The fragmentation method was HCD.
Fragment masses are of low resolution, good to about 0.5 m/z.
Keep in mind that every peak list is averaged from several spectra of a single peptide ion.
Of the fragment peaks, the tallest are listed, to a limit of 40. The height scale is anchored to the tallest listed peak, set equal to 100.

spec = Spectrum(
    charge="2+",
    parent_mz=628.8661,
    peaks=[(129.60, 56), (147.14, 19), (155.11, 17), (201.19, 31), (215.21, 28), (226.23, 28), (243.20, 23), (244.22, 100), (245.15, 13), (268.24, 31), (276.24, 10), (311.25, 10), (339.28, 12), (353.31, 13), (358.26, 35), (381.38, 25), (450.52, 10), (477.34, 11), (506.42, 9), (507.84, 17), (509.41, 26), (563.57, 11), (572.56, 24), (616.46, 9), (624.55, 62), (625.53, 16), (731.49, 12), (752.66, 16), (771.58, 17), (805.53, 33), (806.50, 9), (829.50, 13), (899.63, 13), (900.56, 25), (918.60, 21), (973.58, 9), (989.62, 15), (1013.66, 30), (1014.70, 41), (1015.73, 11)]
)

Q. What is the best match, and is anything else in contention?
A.
- IEDFKPVALPK	secure

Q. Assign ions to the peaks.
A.
- 147.14: y1
- 215.21: a2
- 226.23: y2-H2O
- 243.20: b2
- 244.22: y2
- 339.28: y3-H2O
- 358.26: b3
- 450.52: y8²⁺
- 477.34: a4
- 509.41: y5-H2O
- 563.57: y10-H2O²⁺
- 572.56: y10²⁺
- 616.46: b5-NH3
- 624.55: y6
- 625.53: y6 isotope
- 752.66: y7
- 829.50: b7
- 899.63: y8
- 900.56: b8
- 1013.66: b9
- 1014.70: y9
- 1015.73: y9 isotope

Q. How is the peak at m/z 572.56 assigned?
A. Assignment for m/z 572.56: y10²⁺, i.e. the last 10 residues (EDFKPVALPK), charge 2+.

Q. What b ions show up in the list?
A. b2, b3, b7, b8 and b9.

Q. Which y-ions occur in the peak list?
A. y1, y2, y6, y7, y8, y9 and y10.

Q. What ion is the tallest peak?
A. m/z 244.22 is assigned as y2, that is, the last 2 residues (PK), charge 1+.